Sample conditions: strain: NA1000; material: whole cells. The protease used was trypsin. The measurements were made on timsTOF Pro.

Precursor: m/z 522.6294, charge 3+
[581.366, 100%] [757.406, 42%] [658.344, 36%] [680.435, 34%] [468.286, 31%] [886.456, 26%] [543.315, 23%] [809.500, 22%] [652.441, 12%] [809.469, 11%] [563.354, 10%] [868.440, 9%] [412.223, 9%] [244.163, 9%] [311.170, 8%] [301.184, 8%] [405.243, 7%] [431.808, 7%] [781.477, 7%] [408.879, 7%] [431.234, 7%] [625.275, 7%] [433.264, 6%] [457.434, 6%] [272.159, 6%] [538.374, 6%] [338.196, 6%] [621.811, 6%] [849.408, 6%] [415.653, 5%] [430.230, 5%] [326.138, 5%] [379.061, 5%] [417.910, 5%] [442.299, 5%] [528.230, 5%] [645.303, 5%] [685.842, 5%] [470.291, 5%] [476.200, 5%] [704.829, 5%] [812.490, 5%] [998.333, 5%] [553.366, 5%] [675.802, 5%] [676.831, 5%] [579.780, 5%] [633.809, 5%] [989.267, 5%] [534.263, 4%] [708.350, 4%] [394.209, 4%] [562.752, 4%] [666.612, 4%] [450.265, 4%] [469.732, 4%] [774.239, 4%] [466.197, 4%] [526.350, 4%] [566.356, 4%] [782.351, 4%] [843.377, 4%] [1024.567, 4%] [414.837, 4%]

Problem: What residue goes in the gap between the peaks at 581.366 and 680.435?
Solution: Gap 99.069: valine (V), residue mass 99.068.

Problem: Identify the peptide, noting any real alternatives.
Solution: KPLEIVEVDLEGPK (near certain, 99%)

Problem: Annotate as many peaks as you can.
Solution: 244.163 -> y2, 272.159 -> y5++, 301.184 -> y3, 405.243 -> b7++, 412.223 -> y4-H2O, 430.230 -> y4, 450.265 -> b4-H2O, 468.286 -> b4, 543.315 -> y5, 563.354 -> b5-H2O, 581.366 -> b5, 652.441 -> a6, 658.344 -> y6, 680.435 -> b6, 757.406 -> y7, 781.477 -> a7, 809.469 -> b7, 868.440 -> y8-H2O, 886.456 -> y8

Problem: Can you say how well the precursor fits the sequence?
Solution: The deviation from the calculated m/z of 522.6310 is -3.1 ppm.

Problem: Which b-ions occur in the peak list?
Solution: b4, b5, b6 and b7.